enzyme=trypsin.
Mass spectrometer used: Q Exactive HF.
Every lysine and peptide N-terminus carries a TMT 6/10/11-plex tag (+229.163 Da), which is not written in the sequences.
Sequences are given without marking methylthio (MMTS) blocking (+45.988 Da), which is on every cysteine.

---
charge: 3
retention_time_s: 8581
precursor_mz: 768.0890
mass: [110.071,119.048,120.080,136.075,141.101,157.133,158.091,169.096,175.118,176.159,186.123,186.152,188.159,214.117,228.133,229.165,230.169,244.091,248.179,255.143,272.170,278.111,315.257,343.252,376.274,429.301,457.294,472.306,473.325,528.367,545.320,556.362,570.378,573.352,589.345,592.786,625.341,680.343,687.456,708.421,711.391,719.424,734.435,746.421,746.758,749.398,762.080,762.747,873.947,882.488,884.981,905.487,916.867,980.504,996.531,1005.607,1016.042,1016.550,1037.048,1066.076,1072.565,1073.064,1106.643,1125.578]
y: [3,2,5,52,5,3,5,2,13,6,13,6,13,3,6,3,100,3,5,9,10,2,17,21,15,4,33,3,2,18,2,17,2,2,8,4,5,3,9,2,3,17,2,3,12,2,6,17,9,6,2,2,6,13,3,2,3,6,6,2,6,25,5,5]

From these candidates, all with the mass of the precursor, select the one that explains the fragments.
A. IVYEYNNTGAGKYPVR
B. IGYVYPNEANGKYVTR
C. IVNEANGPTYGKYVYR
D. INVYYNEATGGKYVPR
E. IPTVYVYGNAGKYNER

It is D, INVYYNEATGGKYVPR. A count of matched b and y ions gives 8 for A, 3 for B, 5 for C, 17 for D and 3 for E.

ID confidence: 99%
Explained peaks: 136.075 (imm(Y)); 158.091 (y1-NH3); 175.118 (y1); 186.123 (y3++); 214.117 (int NV); 230.169 (cleaved tag); 244.091 (int NE); 255.143 (y2-NH3); 272.170 (y2); 278.111 (int YN); 315.257 (a1); 343.252 (b1); 429.301 (a2); 457.294 (b2); 472.306 (int GGK); 528.367 (a3); 556.362 (b3); 573.352 (int TGGK); 589.345 (y9++); 719.424 (b4); 762.080 (prec-H2O+++); 873.947 (y13++); 882.488 (b5); 884.981 (b12++); 980.504 (y15++); 996.531 (b6); 1005.607 (y7); 1016.042 (b14++); 1016.550 (b14++ isotope); 1106.643 (y8); 1125.578 (b7)